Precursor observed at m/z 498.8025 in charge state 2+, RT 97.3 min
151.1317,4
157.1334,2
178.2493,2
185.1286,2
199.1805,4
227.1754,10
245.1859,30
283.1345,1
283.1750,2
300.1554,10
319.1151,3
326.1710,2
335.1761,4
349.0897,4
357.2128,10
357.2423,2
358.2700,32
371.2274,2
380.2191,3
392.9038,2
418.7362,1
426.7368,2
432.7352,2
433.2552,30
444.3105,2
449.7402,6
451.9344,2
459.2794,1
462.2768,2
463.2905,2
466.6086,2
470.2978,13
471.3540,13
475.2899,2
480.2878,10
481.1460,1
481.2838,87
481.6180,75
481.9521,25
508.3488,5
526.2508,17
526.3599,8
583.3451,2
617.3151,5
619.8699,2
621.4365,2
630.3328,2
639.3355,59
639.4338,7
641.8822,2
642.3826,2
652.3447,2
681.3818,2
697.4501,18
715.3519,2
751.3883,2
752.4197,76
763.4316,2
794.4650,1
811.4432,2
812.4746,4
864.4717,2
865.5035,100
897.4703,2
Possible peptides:
- ALDPELLLL | confident
Mods: none | Chemical formula: C47H81N9O14 | Cleavages seen: 6 of 8 | Protein match: Cell cycle and apoptosis regulator protein 2 (CCAR2, Q8N163) | Location: 647-655 | Organism: Homo sapiens | Precursor neutral mass: 995.590 Da | Residues whose order the peaks leave open: A1-L2, P4-E5
Peak annotations: 157.1334 (a2) | 185.1286 (b2) | 227.1754 (y2-H2O) | 245.1859 (y2) | 300.1554 (b3) | 326.1710 (int. LDP) | 358.2700 (y3) | 471.3540 (y4) | 526.2508 (b5) | 639.3355 (b6) | 697.4501 (y6) | 752.4197 (b7) | 794.4650 (y7-H2O) | 812.4746 (y7) | 865.5035 (b8)

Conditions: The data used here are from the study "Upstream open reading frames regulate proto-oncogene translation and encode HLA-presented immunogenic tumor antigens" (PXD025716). organism=Homo sapiens. Sample details: material: CD34-enriched hematopoietic progenitor cells from mobilized blood; clinical group: benign (no hematological malignancy); extract: HLA class I peptides (W6/32 immunoaffinity); method: nano-LC-MS/MS, Orbitrap Fusion Lumos, CID, positive. Digestion: none; peptides measured without protease treatment. MS/MS fragmentation: CID.